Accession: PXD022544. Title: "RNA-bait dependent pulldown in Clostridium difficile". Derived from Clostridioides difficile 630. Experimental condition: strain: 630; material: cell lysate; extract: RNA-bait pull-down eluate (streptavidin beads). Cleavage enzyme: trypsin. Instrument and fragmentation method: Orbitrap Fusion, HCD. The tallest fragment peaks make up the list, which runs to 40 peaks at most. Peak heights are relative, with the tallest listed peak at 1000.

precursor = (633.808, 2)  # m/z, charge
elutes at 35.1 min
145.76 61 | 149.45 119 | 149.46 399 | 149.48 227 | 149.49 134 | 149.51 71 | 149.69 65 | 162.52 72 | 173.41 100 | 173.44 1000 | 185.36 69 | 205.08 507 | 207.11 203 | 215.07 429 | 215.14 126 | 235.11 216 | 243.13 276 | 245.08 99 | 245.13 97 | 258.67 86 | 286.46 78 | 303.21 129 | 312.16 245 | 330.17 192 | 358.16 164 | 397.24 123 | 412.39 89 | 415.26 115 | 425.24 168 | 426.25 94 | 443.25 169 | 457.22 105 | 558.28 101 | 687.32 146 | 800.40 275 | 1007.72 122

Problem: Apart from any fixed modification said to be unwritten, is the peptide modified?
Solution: No.

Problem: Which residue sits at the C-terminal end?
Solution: Residue: aspartate (D).

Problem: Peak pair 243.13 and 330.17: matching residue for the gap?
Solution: The interval measures 87.04 and matches serine (S), residue mass 87.03.

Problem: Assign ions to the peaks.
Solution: 205.08 y2+; 243.13 b2+; 330.17 b3+; 443.25 b4+; 800.40 b7+; 312.16 b3-H2O+; 425.24 b4-H2O+; 215.14 a2+; 415.26 a4+

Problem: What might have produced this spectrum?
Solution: IESLLEDVYAD (0.99)

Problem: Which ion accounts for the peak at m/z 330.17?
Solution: Ion b3+ is the peak at m/z 330.17: the first 3 residues (IES), charge 1+.

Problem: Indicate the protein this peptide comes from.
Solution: Acetoin dehydrogenase E1 component (TPP-dependent alpha subunit) (acoA, Q18CB6), residues 312 to 322.

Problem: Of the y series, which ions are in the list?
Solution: y2.